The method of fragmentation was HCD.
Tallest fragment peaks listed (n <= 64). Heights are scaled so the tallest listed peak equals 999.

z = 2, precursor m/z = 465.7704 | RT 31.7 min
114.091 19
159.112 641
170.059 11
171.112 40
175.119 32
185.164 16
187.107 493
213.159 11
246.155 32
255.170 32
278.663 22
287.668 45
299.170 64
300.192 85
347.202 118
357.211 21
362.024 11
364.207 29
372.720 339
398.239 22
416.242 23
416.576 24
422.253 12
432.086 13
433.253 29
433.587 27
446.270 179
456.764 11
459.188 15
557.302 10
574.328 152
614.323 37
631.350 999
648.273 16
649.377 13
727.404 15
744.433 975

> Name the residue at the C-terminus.
That is arginine (R).

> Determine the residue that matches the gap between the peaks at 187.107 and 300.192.
The step is 113.085; leucine or isoleucine (L/I) has residue mass 113.084 and matches it.

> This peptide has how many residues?
Peptide length = 9 residues.

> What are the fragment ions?
175.119 → y1 +R
246.155 → y2 +A
347.202 → y3 +T
446.270 → y4 +V
574.328 → y5 +Q
287.668 → y5 2+
631.350 → y6 +G
744.433 → y7 +I
372.720 → y7 2+
422.253 → y8 2+ +V
187.107 → b2 +SV
300.192 → b3 +I
357.211 → b4 +G
557.302 → y5-NH3
278.663 → y5-H2O 2+
614.323 → y6-NH3
727.404 → y7-NH3
364.207 → y7-NH3 2+
159.112 → a2
456.764 → precursor-H2O 2+
171.112 → internal IG
185.164 → internal VI-CO
213.159 → internal VI
299.170 → internal IGQ
398.239 → internal VIGQ

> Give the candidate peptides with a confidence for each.
SVIGQVTAR [99%]

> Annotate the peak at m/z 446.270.
m/z 446.270 is labelled y4, which refers to the last 4 residues (VTAR), charge 1+.

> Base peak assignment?
The peak at m/z 631.350 is the ion y6, which here means the last 6 residues (GQVTAR), charge 1+.

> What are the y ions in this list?
y1, y2, y3, y4, y5, y6, y7 and y8.